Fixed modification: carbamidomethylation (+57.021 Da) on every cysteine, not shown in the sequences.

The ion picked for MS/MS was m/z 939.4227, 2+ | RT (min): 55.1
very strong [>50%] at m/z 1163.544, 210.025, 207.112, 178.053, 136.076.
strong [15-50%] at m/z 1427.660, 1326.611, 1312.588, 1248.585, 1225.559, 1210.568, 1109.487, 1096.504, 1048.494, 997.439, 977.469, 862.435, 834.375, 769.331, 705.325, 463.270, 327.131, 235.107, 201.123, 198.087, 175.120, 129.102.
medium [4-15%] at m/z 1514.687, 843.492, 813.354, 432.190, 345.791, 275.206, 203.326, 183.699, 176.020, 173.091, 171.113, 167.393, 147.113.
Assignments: 175.120 (y_1) | 769.331 (y_6) | 997.439 (y_8) | 1096.504 (y_9) | 1225.559 (y_10) | 1312.588 (y_11) | 173.091 (b_2) | 1109.487 (b_10) | 834.375 (y_7-64) | 1248.585 (y_11-64) | 136.076 (imm(Y))
Proposed peptide: TAETYSEVVEGM[+15.9949]QFDR
Match probability: 90%
PTMs: oxidation on M12
Molecular formula: C79H120N20O31S
Explained intensity: 26%
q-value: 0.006
Neutral mass: 1876.831 Da

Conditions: Conditions of this sample: organism: human gut metagenome; material: feces; clinical group: healthy; extract: protein fraction from sequential DNA/RNA/protein extraction, in-gel tryptic digest. Proteolysis was carried out with trypsin. Instrument for these spectra: Q Exactive HF.